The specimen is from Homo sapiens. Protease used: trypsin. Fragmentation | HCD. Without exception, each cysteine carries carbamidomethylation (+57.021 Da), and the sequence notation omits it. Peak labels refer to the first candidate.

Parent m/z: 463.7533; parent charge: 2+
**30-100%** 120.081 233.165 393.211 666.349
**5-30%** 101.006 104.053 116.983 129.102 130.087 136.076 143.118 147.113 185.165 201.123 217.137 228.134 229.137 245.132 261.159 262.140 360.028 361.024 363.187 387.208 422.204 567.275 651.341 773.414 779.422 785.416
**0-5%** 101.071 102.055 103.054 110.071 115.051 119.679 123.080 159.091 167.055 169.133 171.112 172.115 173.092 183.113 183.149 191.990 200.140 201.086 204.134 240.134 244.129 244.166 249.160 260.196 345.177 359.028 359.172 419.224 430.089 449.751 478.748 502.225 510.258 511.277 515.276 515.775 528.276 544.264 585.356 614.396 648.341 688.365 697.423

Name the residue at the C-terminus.
Lysine, K.

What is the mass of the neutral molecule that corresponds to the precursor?
Multiplying (m/z − 1.00728) by 2 gives a neutral mass of 925.492 Da.

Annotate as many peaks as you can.
120.081: immonium F
129.102: y1-18
130.087: y1-17
147.113: y1
233.165: a2
244.129: y2-18
261.159: b2
262.140: y2
345.177: y3-18
363.187: y3
510.258: y4
567.275: y5
648.341: y6-18
666.349: y6
779.422: y7

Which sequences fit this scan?
* FLVGFTN[+0.9840]K (confidence 0.99)

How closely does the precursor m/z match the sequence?
The theoretical m/z is 463.7527, which gives an error of +1.2 ppm.

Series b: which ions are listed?
b2.

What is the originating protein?
Translocon-associated protein subunit alpha (SSR1, P43307), residues 103 to 110.